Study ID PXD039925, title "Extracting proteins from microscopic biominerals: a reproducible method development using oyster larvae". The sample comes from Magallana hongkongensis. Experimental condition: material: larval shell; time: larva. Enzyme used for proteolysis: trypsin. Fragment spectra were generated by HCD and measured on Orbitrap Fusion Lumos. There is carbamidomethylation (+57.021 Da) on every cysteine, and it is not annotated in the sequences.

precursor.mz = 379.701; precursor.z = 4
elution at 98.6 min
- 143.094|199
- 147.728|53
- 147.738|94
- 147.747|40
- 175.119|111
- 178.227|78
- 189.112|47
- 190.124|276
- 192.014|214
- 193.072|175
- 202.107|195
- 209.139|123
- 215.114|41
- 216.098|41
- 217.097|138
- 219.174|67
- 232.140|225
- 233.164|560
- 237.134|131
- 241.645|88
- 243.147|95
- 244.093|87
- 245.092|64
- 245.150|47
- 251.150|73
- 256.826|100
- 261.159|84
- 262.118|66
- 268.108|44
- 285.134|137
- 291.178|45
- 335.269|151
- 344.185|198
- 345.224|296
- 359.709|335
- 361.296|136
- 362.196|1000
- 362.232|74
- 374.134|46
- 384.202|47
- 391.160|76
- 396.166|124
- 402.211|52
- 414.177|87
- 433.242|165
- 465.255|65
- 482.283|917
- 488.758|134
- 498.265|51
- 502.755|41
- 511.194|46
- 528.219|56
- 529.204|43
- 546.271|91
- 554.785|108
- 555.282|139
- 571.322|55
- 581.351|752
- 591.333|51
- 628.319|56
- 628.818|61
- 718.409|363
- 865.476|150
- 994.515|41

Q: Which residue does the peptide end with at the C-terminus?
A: Arginine (R).

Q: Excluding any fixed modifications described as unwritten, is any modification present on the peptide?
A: Nope.

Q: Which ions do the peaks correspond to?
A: 175.119 y1, 232.140 y2, 345.224 y3, 482.283 y4, 241.645 y4 2+, 581.351 y5, 291.178 y5 2+, 718.409 y6, 359.709 y6 2+, 865.476 y7, 433.242 y7 2+, 994.515 y8, 554.785 y9 2+, 628.319 y10 2+, 261.159 b2, 215.114 y2-NH3, 465.255 y4-NH3, 488.758 y8-H2O 2+, 546.271 y9-NH3 2+, 243.147 b2-H2O, 233.164 a2, 209.139 int(HV-CO), 216.098 int(NE-CO), 237.134 int(HV), 244.093 int(NE), 251.150 int(HL), 262.118 int(FN), 285.134 int(FH), 384.202 int(FHV), 391.160 int(FNE), 396.166 int(EFH-H2O), 414.177 int(EFH), 528.219 int(NEFH), 555.282 y9 2+ M+1, 628.818 y10 2+ M+1

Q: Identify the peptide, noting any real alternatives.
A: FIFNEFHVHLGR, 99%

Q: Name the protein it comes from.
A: Carbonic anhydrase (CGI_10027598, K1QUE3, Magallana gigas), residues 394 to 405 (not unique: other genes encoding it, 2).

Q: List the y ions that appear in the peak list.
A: y1, y2, y3, y4, y5, y6, y7, y8, y9 and y10.

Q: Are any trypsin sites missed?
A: Missed sites: 0.

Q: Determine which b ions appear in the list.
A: b2.